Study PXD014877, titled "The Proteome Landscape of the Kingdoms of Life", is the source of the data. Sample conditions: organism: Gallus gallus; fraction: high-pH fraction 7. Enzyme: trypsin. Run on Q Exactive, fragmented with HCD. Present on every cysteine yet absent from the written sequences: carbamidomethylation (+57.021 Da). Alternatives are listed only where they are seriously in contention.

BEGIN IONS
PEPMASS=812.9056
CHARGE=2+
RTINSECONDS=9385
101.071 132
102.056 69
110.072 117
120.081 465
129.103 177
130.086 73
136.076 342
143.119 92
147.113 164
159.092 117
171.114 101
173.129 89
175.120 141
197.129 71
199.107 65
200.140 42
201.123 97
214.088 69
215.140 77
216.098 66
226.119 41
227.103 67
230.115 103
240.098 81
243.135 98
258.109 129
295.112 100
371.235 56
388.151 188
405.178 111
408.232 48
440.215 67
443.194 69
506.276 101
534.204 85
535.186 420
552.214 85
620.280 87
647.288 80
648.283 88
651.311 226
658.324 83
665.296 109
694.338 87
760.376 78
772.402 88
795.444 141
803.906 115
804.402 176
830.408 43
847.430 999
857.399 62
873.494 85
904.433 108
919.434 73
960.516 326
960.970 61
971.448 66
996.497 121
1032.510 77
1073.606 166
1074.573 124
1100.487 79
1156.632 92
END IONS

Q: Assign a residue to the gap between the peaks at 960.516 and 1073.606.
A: A difference of 113.090 is observed; it matches leucine or isoleucine (L/I), residue mass 113.084.

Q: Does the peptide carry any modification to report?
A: Yes, it carries oxidation on M4.

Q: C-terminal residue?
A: Residue: lysine (K).

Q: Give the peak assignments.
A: [(101.071, "a1"), (102.056, "immonium E"), (120.081, "immonium F"), (129.103, "y1-H2O"), (130.086, "y1-NH3"), (147.113, "y1"), (197.129, "internal PV"), (230.115, "a2"), (240.098, "b2-H2O"), (258.109, "b2"), (295.112, "internal FM[Oxidation]"), (388.151, "b3-NH3"), (405.178, "b3"), (440.215, "internal PVGAD"), (534.204, "b4-H2O"), (535.186, "b4-NH3"), (552.214, "b4"), (647.288, "b5-H2O"), (651.311, "y6"), (665.296, "b5"), (760.376, "b6-H2O"), (803.906, "parent-H2O++"), (804.402, "parent-NH3++"), (830.408, "y8-NH3"), (847.430, "y8"), (960.516, "y9"), (1073.606, "y10"), (1156.632, "y11-CH4SO")]

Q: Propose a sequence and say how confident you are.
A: QEFM[Oxidation]ILPVGADNFK - 0.99